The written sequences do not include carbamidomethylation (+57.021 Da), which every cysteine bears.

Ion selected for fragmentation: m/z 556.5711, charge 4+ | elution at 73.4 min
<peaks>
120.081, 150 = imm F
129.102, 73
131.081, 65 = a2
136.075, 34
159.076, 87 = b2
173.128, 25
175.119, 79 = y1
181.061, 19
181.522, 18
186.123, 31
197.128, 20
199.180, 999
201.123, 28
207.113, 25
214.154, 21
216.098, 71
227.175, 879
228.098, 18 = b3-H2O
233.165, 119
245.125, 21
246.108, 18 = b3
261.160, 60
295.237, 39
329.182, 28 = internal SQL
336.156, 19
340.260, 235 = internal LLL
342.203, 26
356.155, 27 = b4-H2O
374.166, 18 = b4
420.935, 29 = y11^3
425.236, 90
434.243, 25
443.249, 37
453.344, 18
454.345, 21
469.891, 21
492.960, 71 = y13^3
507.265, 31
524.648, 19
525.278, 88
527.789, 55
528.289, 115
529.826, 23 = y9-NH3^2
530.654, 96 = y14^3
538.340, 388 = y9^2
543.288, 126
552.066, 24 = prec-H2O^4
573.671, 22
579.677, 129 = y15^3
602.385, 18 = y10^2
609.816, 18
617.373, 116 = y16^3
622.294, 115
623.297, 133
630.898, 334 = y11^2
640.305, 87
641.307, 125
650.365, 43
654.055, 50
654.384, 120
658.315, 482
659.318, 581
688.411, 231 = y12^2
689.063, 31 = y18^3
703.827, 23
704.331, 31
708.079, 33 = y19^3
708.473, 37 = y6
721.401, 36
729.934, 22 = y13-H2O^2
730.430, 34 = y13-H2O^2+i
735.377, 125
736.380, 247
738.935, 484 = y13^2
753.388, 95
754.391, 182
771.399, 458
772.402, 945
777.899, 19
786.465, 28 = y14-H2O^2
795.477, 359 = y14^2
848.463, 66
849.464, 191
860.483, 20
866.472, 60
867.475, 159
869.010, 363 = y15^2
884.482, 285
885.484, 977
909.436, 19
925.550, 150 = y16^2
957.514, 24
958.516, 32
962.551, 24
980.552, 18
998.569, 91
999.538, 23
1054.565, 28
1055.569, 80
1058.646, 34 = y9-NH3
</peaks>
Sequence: TGSQLFLTDGKPNRPPLLLR (confident)
Mods: none
Formula: C100H167N29O28
Calculated mass: 2222.2535 Da
Precursor mass error: +0.8 ppm
Share of listed intensity explained: 29%
Bonds covered: 13 of 19
Protein: DUF676 domain-containing protein (KIW84_071827, A0A9D4VKI8)
Protein positions: 268-287
Organism: Pisum sativum
Residues whose order the peaks leave open: P12-R14, P15-L19

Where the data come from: The material is from Lathyrus oleraceus. Conditions of this sample: material: chloroplast membrane fraction; extract: sucrose gradient membrane fraction, in-gel tryptic digest. The protein sample was treated with trypsin for digestion. The mass spectrometer was Orbitrap Eclipse.